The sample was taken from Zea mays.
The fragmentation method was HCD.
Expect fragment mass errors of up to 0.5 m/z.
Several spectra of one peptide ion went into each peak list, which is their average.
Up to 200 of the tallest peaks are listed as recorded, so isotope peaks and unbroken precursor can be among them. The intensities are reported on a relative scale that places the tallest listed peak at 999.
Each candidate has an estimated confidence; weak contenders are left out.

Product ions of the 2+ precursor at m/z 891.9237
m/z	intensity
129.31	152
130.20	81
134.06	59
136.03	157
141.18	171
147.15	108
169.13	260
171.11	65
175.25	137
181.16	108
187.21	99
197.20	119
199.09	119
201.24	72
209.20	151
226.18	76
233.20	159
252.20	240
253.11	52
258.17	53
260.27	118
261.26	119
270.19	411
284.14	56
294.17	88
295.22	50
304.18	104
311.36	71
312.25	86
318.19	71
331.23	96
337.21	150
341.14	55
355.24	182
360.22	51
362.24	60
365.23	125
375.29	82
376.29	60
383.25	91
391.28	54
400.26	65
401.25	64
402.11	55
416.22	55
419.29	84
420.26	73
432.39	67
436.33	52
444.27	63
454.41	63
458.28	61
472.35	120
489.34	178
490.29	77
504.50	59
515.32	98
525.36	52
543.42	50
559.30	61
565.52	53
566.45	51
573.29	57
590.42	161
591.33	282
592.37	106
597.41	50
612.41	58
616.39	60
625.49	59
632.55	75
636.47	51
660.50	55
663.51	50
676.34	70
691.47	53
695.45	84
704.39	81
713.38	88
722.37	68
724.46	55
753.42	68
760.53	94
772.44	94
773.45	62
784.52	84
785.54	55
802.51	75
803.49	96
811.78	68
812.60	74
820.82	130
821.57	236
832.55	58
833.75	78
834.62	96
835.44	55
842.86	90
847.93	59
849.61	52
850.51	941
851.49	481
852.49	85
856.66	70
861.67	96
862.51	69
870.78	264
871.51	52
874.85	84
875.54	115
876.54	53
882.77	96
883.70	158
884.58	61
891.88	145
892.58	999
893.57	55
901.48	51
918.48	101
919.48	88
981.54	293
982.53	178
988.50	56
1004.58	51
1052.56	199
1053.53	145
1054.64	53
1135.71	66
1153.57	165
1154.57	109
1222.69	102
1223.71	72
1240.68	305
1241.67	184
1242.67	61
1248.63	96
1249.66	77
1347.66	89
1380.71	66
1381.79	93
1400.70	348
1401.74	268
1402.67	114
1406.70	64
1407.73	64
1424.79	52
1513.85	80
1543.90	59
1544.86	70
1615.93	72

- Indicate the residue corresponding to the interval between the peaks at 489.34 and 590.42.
  Delta = 101.08; match: threonine (T) (residue mass 101.05).

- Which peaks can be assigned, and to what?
  y1	147.15
y2	260.27
y3	375.29
y4	432.39
y5	489.34
y6	590.42
y7	753.42
y8	850.51
y9	981.54
y10	1052.56
y11	1153.57
y12	1240.68
y13	1400.70
y14	1513.85
b2	169.13
b3	270.19
b4	383.25
b5	543.42
b8	802.51
y5-NH3	472.35
y6-NH3	573.29
y8-H2O	832.55
y11-H2O	1135.71
y12-H2O	1222.69
b3-H2O	252.20
b4-H2O	365.23
b5-H2O	525.36
b6-H2O	612.41
b7-H2O	713.38
b8-H2O	784.52
a2	141.18
a4	355.24
a5	515.32
a14	1380.71
imm(Y)	136.03
y5 iso1	490.29
b8-H2O iso1	785.54
y8 iso1	851.49
y9 iso1	982.53
y10 iso1	1053.53
y11 iso1	1154.57
y12 iso1	1241.67
y13 iso1	1401.74

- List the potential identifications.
  APTIC(+57.02)STAMPYTGGDIK
Probability: 0.99
Next best: n/a